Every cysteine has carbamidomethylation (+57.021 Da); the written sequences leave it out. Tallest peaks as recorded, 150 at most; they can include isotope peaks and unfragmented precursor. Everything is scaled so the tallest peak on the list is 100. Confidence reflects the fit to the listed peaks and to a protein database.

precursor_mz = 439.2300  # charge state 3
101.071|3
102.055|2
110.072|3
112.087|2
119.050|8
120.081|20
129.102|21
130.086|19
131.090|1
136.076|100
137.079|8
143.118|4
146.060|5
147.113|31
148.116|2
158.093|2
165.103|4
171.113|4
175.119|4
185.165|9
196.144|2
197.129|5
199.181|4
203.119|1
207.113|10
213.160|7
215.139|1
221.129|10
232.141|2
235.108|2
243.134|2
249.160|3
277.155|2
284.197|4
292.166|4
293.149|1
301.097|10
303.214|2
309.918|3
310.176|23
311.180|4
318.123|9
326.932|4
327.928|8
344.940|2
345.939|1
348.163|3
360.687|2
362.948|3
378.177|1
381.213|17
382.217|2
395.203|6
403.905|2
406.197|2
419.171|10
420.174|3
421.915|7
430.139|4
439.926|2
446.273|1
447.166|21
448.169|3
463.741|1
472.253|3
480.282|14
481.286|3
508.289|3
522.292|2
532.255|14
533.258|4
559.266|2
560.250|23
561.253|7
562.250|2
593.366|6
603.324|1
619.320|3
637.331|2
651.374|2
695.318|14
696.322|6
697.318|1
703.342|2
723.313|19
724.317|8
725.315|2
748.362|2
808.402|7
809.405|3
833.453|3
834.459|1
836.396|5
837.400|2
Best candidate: CR[Deamidated]ELYLVAYK
ID confidence: 0.90
Modified residues: citrullination on R2 | Error: +3.0 ppm | Share of listed intensity explained: 76% | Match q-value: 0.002 | Precursor neutral mass: 1314.668 Da | Order not shown by the fragments: C1-R2
Peak labels: 102.055 imm. E, 129.102 y1-H2O, 130.086 y1-NH3, 131.090 y1-NH3+i, 136.076 imm. Y, 137.079 imm. Y+i, 143.118 int VA-CO, 147.113 y1, 148.116 y1+i, 171.113 int VA, 185.165 int LV-CO, 207.113 int AY-CO, 213.160 int LV, 215.139 int EL-CO, 235.108 int AY, 243.134 int EL, 249.160 int LY-CO, 277.155 int LY, 284.197 int LVA, 292.166 y2-H2O, 293.149 y2-NH3, 301.097 b2-NH3, 310.176 y2, 311.180 y2+i, 318.123 b2, 381.213 y3, 382.217 y3+i, 406.197 int ELY, 419.171 a3, 420.174 a3+i, 430.139 b3-NH3, 447.166 b3, 448.169 b3+i, 480.282 y4, 481.286 y4+i, 532.255 a4, 533.258 a4+i, 560.250 b4, 561.253 b4+i, 593.366 y5, 695.318 a5, 696.322 a5+i, 723.313 b5, 724.317 b5+i, 725.315 b5+2i, 808.402 a6, 809.405 a6+i, 836.396 b6, 837.400 b6+i

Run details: The sample was taken from Rattus norvegicus. The study defines the protein composition of scent marks deposited by female rats and compares it with voided urine and clitoral gland extracts to identify the tissue origin of scent proteins. Samples come from Brown Norway and Wistar Han laboratory females and from wild-caught females, and were analysed by label-free quantitative proteomics. Sample details: method: nanoLC-MS/MS, data-dependent acquisition, label-free. The protease used was trypsin.